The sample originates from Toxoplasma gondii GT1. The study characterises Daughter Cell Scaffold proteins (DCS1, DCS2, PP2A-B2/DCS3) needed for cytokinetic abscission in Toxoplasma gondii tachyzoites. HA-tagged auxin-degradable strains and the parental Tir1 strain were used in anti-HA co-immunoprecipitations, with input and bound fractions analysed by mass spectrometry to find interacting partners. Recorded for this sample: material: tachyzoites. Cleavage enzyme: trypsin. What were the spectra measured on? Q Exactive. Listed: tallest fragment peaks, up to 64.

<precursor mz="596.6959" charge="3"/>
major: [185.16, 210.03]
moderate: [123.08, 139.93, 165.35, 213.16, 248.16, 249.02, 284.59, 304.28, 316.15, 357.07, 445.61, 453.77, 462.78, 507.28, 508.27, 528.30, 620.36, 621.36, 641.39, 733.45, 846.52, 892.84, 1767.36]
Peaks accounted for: 185.16 (a2), 620.36 (y6), 213.16 (b2), 507.28 (y5), 733.45 (y7), 528.30 (b5), 846.52 (y8), 316.15 (int(ISD)), 641.39 (b6), 248.16 (y2)
Likeliest peptide: IVISDLVTTLLLGTTTK (high, 99%)
Modifications: none | Calculated monoisotopic mass: 1787.0656 Da | Cleavages seen: 8 of 16 | Stretches of unproven order: I1-V2, I3-D5, V7-T9, G13-T15, T16-K17